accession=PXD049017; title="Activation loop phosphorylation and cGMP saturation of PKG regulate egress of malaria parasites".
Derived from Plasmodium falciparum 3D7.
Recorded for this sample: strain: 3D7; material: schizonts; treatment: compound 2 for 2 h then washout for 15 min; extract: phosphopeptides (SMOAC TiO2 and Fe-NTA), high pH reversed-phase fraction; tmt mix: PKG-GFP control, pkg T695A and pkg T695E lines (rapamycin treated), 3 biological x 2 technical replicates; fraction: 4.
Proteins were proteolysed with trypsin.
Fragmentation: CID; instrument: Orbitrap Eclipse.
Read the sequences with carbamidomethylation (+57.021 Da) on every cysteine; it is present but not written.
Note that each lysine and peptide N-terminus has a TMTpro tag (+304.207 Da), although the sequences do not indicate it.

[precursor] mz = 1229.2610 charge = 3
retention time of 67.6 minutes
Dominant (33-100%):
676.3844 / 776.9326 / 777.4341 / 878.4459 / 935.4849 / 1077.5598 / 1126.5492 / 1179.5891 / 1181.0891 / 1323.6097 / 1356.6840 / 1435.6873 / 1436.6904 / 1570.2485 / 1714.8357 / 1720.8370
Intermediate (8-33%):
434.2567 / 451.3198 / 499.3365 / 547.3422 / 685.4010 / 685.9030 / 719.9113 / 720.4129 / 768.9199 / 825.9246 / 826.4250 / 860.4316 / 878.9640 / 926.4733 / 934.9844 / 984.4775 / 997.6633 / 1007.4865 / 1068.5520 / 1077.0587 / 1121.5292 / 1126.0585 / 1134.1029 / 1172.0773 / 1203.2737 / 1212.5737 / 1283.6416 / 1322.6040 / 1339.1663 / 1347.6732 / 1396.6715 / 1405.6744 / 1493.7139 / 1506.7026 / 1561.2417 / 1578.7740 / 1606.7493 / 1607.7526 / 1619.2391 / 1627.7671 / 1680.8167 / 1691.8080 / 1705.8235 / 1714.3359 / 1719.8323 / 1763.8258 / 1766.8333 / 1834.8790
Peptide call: EIESDENSNIGNINSDNS[Phospho]NEENKK
P(correct): 99%
Competing matches: -
Molecular formula: C129[13C]21H245N36[15N]6O62P | Theoretical neutral mass: 3684.7574 Da | Mass error: +1.0 ppm | Source protein: Ribosome quality control complex subunit 2 (PF3D7_1202600, A0A144A0J9) | Organism: Plasmodium falciparum | Residues whose order the peaks leave open: S4-D5, S8-N9, G11-N12, N14-D16, N17-S18, N19-E21, N22-K23
Fragment annotation: [(434.2567, "b1"), (451.3198, "y1"), (499.3365, "y3++"), (547.3422, "b2"), (676.3844, "b3"), (685.4010, "y6++"), (685.9030, "y6++ isotope"), (719.9113, "y7-H3PO4++"), (720.4129, "y7-H3PO4++ isotope"), (776.9326, "y8-H3PO4++"), (777.4341, "y8-H3PO4++ isotope"), (825.9246, "y8++"), (860.4316, "b5-H2O"), (878.4459, "b5"), (934.9844, "y11-H3PO4++"), (935.4849, "y11-H3PO4++ isotope"), (997.6633, "y3"), (1007.4865, "b6"), (1077.0587, "y14-H3PO4++"), (1121.5292, "b7"), (1322.6040, "b9"), (1323.6097, "b9 isotope"), (1435.6873, "b10"), (1436.6904, "b10 isotope"), (1606.7493, "b12"), (1607.7526, "b12 isotope"), (1719.8323, "b13"), (1720.8370, "b13 isotope"), (1834.8790, "y10-H2O")]